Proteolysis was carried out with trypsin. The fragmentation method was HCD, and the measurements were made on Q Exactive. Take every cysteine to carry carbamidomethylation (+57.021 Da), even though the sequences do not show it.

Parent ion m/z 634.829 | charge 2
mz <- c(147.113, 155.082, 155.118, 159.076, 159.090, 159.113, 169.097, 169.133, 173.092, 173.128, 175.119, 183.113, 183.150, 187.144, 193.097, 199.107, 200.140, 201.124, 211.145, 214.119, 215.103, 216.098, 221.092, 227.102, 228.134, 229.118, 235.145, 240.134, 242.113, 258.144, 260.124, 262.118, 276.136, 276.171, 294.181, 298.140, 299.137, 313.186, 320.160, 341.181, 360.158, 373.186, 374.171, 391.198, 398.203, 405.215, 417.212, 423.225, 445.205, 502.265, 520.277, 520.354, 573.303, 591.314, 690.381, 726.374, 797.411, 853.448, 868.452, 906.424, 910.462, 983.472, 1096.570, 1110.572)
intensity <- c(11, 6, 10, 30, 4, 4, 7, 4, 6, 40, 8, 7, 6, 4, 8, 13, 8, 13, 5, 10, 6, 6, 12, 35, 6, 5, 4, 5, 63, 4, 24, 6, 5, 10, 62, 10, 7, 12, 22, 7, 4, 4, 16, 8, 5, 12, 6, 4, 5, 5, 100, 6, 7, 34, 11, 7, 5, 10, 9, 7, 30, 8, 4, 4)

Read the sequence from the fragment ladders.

The precursor m/z of 634.829 at charge 2+ translates to a neutral mass of 1267.643 Da.

y-ion ladder, read starting at the C-terminus, from H2O plus a proton (19.018):
y1 147.113: +128.095 = K
y2 294.181: +147.068 = F
y3 423.225: +129.044 = E
y4 520.277: +97.052 = P
y5 591.314: +71.037 = A
y6 690.381: +99.067 = V
y7 853.448: +163.067 = Y
y8 910.462: +57.014 = G
Last y -> MH+ (whole peptide): 358.19 = an unread stretch

b series, read from the N-terminus, beginning at a proton (1.007):
b2 159.076: +158.069 = maybe A + S, or G + T; order not shown
b3 260.124: +101.048 = T

Joining the ladders at b 260.124 and y 910.462: 99.07 = V

These singly charged ions give only part of the sequence: [158.069]TVGYVAPEFK.

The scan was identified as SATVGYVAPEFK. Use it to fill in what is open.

The gap of 158.069 is SA, calculated 158.069.
Its calculated mass is 1267.645 Da, and the precursor gives 1267.643.

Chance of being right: 99%
Annotated peaks: 147.11 y1; 155.08 int AT-H2O; 159.08 b2; 169.10 int AP; 173.09 int AT; 173.13 int TV-CO; 183.11 int TV-H2O; 193.10 int GY-CO; 199.11 int PE-CO; 201.12 int TV; 221.09 int GY; 227.10 int PE; 240.13 int TVG-H2O; 242.11 b3-H2O; 258.14 int TVG; 260.12 b3; 276.17 y2-H2O; 294.18 y2; 298.14 int APE; 320.16 int VGY; 341.18 b4-H2O; 374.17 int PEF; 391.20 int GYVA; 398.20 b5-H2O; 405.22 y3-H2O; 423.23 y3; 445.21 int APEF; 502.27 y4-H2O; 520.28 y4; 573.30 y5-H2O; 591.31 y5; 690.38 y6; 853.45 y7; 910.46 y8